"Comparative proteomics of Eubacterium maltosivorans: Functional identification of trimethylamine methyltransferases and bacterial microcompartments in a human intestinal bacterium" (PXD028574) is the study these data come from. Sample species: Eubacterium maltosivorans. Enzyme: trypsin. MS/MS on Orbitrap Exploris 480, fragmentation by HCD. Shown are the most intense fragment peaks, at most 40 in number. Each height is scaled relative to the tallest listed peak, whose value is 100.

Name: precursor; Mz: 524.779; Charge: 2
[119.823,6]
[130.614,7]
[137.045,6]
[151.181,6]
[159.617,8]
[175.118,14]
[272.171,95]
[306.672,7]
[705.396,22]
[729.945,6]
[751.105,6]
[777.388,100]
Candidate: AGYLTRDPR, 90%
Formula: C45H73N15O14
Calculated mass: 1047.5461 Da
Backbone bonds with an ion: 2 of 8
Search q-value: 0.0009
Source protein: Small ribosomal subunit protein uS9 (rpsI, A0A4P9CA95)
Protein positions: 101-109
Protein's organism: Eubacterium maltosivorans
Neutral mass: 1047.543 Da
Stretches of unproven order: A1-D7
Peaks accounted for: 175.118 y1, 272.171 y2, 777.388 b7